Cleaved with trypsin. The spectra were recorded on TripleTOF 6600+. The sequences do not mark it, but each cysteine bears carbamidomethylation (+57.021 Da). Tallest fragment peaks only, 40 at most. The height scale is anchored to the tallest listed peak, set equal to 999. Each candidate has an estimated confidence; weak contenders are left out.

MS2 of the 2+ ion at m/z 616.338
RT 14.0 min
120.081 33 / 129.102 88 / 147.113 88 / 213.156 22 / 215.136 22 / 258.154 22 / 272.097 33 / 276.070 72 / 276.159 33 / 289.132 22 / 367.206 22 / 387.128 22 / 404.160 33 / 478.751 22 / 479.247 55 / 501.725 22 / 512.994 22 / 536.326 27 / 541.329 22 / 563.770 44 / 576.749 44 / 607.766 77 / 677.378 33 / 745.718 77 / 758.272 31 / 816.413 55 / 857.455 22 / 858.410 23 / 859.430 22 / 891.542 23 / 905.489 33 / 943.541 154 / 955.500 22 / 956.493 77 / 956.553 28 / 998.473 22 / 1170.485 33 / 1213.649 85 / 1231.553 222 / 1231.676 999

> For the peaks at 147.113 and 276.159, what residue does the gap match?
The spacing comes out at 129.046. That corresponds to glutamate (E), residue mass 129.043.

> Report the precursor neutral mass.
1230.661 Da, calculated as (m/z − 1.00728) × 2.

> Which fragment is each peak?
147.11 [y1 +K]; 276.16 [y2 +E]; 943.54 [y9]; 536.33 [y10++ +K]; 289.13 [b2 +CK]; 404.16 [b3 +D]; 857.46 [b8]; 129.10 [y1-H2O]; 541.33 [y5-H2O]; 387.13 [b3-NH3]; 1231.68 [prec]

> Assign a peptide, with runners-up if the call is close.
CKDGIVLAVEK (0.99)

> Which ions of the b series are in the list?
b2, b3 and b8.

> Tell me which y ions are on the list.
y1, y2, y9 and y10.

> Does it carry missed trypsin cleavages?
Uncut after K2; total 1.

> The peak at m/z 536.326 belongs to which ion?
m/z 536.326 is y10++: the last 10 residues (KDGIVLAVEK), charge 2+.